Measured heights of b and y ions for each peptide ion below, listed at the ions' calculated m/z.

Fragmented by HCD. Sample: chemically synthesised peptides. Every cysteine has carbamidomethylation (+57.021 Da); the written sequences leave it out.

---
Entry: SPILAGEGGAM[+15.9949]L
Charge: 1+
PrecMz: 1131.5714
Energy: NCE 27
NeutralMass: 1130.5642
MZ: [185.092,279.137,298.176,350.174,407.196,411.260,464.217,482.297,539.319,593.260,650.281,668.361,721.319,725.383,782.404,834.403,853.441,947.487,1000.477,1044.539]
abundance: [4.5,32.0,32.9,9.2,6.7,40.5,32.6,57.5,26.1,19.1,100.0,85.5,75.8,30.8,37.5,57.0,84.0,7.6,45.5,6.8]
label: ["b2","y2","b3","y3","y4","b4","y5","b5","b6","y6","y7","b7","y8","b8","b9","y9","b10","y10","b11","y11"]

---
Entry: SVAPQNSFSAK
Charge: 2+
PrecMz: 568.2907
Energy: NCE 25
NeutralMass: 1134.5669
MZ: [147.113,187.108,258.145,305.182,391.196,439.722,452.250,475.241,524.775,539.282,653.325,781.384,878.437,949.474]
abundance: [0.6,28.4,16.8,1.1,1.3,100.0,0.3,69.3,0.5,0.6,3.7,2.9,48.9,25.2]
label: ["y1","b2","b3","y3","y7^2+","y8^2+","y4","y9^2+","y10^2+","y5","y6","y7","y8","y9"]

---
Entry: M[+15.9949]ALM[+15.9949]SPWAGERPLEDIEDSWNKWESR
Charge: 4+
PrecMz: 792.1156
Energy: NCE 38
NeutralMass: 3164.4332
MZ: [175.119,219.080,262.151,332.164,353.188,391.194,410.209,479.199,503.249,546.765,566.231,577.273,604.278,668.799,705.368,725.341,749.354,782.855,819.411,835.059,867.410,896.421,945.433,952.445,1005.490,1030.495,1092.522,1123.527,1159.046,1207.549,1252.085,1300.612,1336.592,1344.128,1449.676,1509.706,1564.703]
abundance: [34.4,100.0,85.5,83.9,7.0,31.9,8.2,8.5,8.1,29.4,3.7,84.3,12.4,6.7,39.4,9.2,7.2,3.1,58.1,4.9,19.7,6.6,3.6,7.6,13.6,5.6,37.3,20.3,28.5,24.7,16.5,22.7,17.4,10.8,9.6,7.3,4.4]
label: ["y1","b2","y2","b3","y5^2+","y3","y6^2+","b4","y7^2+","y8^2+","b5","y4","y9^2+","y10^2+","y5","y11^2+","y18^3+","y12^2+","y6","y20^3+","y21^3+","y22^3+","y23^3+","y15^2+","y7","y16^2+","y8","y18^2+","y19^2+","y9","y20^2+","y21^2+","y10","y22^2+","y11","y25^2+","y12"]

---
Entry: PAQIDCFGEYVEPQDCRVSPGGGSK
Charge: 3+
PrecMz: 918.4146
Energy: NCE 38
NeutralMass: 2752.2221
MZ: [147.113,169.097,234.145,291.166,297.156,348.188,405.209,410.240,502.262,502.751,525.267,560.264,589.294,624.294,672.820,685.297,688.362,737.341,786.875,832.366,844.464,868.407,961.439,1004.494,1018.430,1119.521,1181.493,1247.580,1328.592,1344.632,1473.675,1572.744,1735.807,1921.871]
abundance: [10.6,35.7,7.6,6.0,100.0,8.3,8.1,9.4,36.6,11.0,11.5,2.1,12.0,3.0,30.9,2.9,3.8,5.3,1.3,2.8,2.8,3.4,2.7,29.6,5.1,8.4,2.6,3.8,5.6,60.3,17.8,7.1,3.6,1.7]
label: ["y1","b2","y2","y3","b3","y4","y5","b4","y6","y10^2+","b5","y11^2+","y7","y12^2+","y13^2+","b6","y8","y14^2+","y15^2+","b7","y9","y16^2+","y18^2+","y10","b9","y11","b10","y12","y24^2+","y13","y14","y15","y16","y18"]

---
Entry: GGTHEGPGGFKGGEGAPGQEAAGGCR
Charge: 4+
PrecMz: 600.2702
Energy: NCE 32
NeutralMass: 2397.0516
MZ: [175.119,225.100,260.618,296.137,335.150,353.157,392.171,449.193,449.196,482.199,501.725,520.230,539.221,560.257,591.267,603.271,634.786,663.297,693.295,698.816,720.309,747.342,750.317,775.853,839.882,848.368,897.385,904.403,905.389,1025.480,1396.624]
abundance: [6.3,2.8,5.1,2.2,3.0,4.8,8.8,52.9,52.9,7.5,20.4,62.9,6.1,4.5,57.4,9.8,5.2,10.6,3.8,100.0,30.1,4.3,6.1,14.9,16.1,3.8,11.9,9.7,12.1,3.5,3.7]
label: ["y1","y4^2+","y5^2+","y6^2+","y2","b4","y3","y4","b10^2+","b5","y10^2+","y5","b6","b19^3+","y6","b20^3+","b14^2+","b15^2+","b8","b16^2+","y7","b17^2+","b9","b18^2+","b19^2+","y8","b10","b20^2+","y9","b11","b16"]

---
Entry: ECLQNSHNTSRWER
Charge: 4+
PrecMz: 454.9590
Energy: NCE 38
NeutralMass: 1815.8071
MZ: [175.119,245.624,290.081,304.162,323.675,362.513,367.191,391.523,417.714,429.538,472.224,474.736,490.241,509.919,543.265,548.239,586.781,643.803,707.832,757.334,764.374,948.465,1085.524]
abundance: [63.0,1.2,6.6,7.4,1.5,31.9,7.2,13.5,24.1,4.6,3.8,100.0,23.2,1.4,53.7,3.2,66.6,80.8,31.0,2.5,2.6,3.0,1.0]
label: ["y1","y3^2+","b2","y2","y4^2+","y8^3+","y5^2+","y9^3+","y6^2+","y10^3+","y11^3+","y7^2+","y3","y12^3+","y8^2+","b13^3+","y9^2+","y10^2+","y11^2+","b12^2+","y12^2+","y7","y8"]

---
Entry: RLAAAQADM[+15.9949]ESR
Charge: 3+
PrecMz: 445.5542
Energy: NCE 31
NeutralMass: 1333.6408
MZ: [175.119,206.637,242.156,262.151,269.618,270.192,306.185,327.132,341.230,341.703,362.650,391.194,399.217,412.267,472.735,483.304,538.229,611.362,653.256,682.399,724.293,797.426,852.352]
abundance: [6.6,0.6,7.5,24.1,2.9,2.0,2.9,4.1,16.7,1.3,1.6,18.9,0.2,100.0,0.7,96.9,22.7,41.2,30.9,4.6,31.3,4.8,2.1]
label: ["y1","b4^2+","b5^2+","y2","y4^2+","b2","b6^2+","y5^2+","b3","b7^2+","y6^2+","y3","b8^2+","b4","b9^2+","b5","y4","b6","y5","b7","y6","b8","y7"]

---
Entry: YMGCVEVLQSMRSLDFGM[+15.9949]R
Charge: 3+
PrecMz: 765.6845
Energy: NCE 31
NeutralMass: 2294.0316
MZ: [175.119,295.111,352.133,512.163,526.244,608.284,672.313,728.855,778.390,842.911,892.445,972.460,1000.971,1066.491]
abundance: [10.2,29.7,11.5,3.7,34.9,4.1,7.3,20.1,25.0,50.4,42.3,14.0,100.0,10.8]
label: ["y1","b2","b3","b4","y4","y10^2+","y11^2+","y12^2+","y13^2+","y14^2+","y15^2+","y16^2+","y17^2+","y18^2+"]